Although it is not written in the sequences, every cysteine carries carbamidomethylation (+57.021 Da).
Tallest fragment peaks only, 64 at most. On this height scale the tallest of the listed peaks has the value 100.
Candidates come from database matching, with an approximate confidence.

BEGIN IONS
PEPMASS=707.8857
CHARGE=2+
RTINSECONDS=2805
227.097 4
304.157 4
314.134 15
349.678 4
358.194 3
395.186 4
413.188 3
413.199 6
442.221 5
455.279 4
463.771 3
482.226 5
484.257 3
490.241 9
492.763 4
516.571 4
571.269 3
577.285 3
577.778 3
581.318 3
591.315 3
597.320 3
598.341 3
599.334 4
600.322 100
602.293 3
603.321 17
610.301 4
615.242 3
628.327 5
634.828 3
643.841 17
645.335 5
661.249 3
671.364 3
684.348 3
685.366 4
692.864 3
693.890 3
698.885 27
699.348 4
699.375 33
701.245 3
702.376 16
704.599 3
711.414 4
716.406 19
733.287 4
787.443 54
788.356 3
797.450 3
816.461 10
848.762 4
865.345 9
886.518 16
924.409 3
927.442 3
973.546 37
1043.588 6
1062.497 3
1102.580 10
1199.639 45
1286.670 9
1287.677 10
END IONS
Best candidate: KSPESVALIWER
Posterior probability: 0.99
Modifications: none
Calculated monoisotopic mass: 1413.7616 Da
Precursor error: -3.4 ppm
Matched intensity: 72%
Backbone bonds with an ion: 10 of 11
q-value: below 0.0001
Protein's organism: Homo sapiens
Neutral mass: 1413.757 Da
Fragment assignments:
y2: 304.157
int. SPE: 314.134
int. PESV: 413.199
y3: 490.241
y10-H2O++: 591.315
int. PESVAL: 597.320
y10++: 600.322
y4: 603.321
b6: 628.327
y11-H2O++: 634.828
y11++: 643.841
parent-H2O++: 698.885
b7: 699.375
y5: 716.406
y6: 787.443
y7: 886.518
y8: 973.546
y9: 1102.580
y10: 1199.639
y11: 1286.670
y11 isotope: 1287.677

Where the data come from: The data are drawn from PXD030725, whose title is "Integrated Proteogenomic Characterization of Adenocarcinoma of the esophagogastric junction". organism=Homo sapiens. The sample: material: esophagogastric junction tissue. For digestion, trypsin was used. Instrument | autoflex.